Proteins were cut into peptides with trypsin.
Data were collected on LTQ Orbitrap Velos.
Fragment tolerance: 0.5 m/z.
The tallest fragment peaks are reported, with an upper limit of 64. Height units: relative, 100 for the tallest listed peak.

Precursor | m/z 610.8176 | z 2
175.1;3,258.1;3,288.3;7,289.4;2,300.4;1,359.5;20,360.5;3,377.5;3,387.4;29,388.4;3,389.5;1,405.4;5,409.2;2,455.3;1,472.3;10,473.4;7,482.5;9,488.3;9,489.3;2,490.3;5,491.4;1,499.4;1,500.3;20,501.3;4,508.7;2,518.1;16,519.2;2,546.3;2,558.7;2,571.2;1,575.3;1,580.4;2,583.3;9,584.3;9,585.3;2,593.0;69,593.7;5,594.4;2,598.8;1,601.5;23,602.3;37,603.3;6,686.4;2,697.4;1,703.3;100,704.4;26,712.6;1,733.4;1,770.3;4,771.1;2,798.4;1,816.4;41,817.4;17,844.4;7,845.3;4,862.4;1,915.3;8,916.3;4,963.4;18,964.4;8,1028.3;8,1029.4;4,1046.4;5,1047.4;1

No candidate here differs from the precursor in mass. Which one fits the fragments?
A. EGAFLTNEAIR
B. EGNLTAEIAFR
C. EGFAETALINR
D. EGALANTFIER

It's A: EGAFLTNEAIR.

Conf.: secure, 99%
Peak labels: 175.1: y1, 258.1: b3, 288.3: y2, 359.5: y3, 360.5: y3+i, 387.4: b4-H2O, 388.4: b4-H2O+i, 482.5: y8²⁺, 488.3: y4, 489.3: y4+i, 490.3: a5, 500.3: b5-H2O, 501.3: b5-H2O+i, 518.1: b5, 519.2: b5+i, 602.3: y5, 603.3: y5+i, 686.4: y6-NH3, 703.3: y6, 704.4: y6+i, 816.4: y7, 817.4: y7+i, 844.4: b8-H2O, 915.3: b9-H2O, 963.4: y8, 964.4: y8+i, 1028.3: b10-H2O, 1046.4: b10, 1047.4: b10+i